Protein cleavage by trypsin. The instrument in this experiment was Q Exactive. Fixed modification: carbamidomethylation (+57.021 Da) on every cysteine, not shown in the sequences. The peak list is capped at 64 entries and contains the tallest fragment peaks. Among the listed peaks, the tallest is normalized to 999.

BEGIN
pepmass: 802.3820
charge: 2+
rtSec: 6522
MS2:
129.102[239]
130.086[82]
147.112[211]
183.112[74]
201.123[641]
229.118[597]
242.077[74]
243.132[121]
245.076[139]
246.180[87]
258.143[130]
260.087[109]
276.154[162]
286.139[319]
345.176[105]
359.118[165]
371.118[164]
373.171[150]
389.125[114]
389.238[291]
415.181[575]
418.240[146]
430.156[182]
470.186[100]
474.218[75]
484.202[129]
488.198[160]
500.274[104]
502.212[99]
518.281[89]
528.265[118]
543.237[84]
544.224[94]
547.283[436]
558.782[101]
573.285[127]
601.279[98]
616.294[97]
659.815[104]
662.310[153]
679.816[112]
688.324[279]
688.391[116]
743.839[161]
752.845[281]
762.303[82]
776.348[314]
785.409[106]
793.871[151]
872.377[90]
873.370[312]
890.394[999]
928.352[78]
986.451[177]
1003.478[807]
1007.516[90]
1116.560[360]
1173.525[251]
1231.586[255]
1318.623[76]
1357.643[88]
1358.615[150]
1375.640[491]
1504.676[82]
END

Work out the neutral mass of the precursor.
1602.749 Da, found by subtracting 1.00728 from the m/z and multiplying the difference by 2.

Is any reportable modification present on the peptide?
No reportable modification.

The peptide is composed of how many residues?
The peptide is 14 residues long.

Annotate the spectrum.
y1-H2O at 129.10 | y1-NH3 at 130.09 | y1 at 147.11 | a2 at 201.12 | b2 at 229.12 | GSD-H2O internal at 242.08 | DE internal at 245.08 | a3 at 258.14 | GSD internal at 260.09 | b3 at 286.14 | a4 at 345.18 | NDE internal at 359.12 | b4 at 373.17 | y3 at 418.24 | b5-H2O at 470.19 | b5 at 488.20 | y4 at 547.28 | y9(2+) at 558.78 | a6 at 573.29 | b6 at 601.28 | y10(2+) at 616.29 | y11(2+) at 659.82 | y5 at 662.31 | y12-NH3(2+) at 679.82 | y12(2+) at 688.32 | y13-H2O(2+) at 743.84 | y13(2+) at 752.85 | y6 at 776.35 | precursor-NH3(2+) at 793.87 | y7-H2O at 872.38 | y7-NH3 at 873.37 | y7 at 890.39 | y8-NH3 at 986.45 | y8 at 1003.48 | y9 at 1116.56 | y10 at 1231.59 | y11 at 1318.62 | y12-H2O at 1357.64 | y12-NH3 at 1358.62 | y12 at 1375.64 | y13 at 1504.68

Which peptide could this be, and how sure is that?
VEGSDLLNNDERDK
P(correct): 99%

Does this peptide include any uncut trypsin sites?
Total missed: 1 (after R12).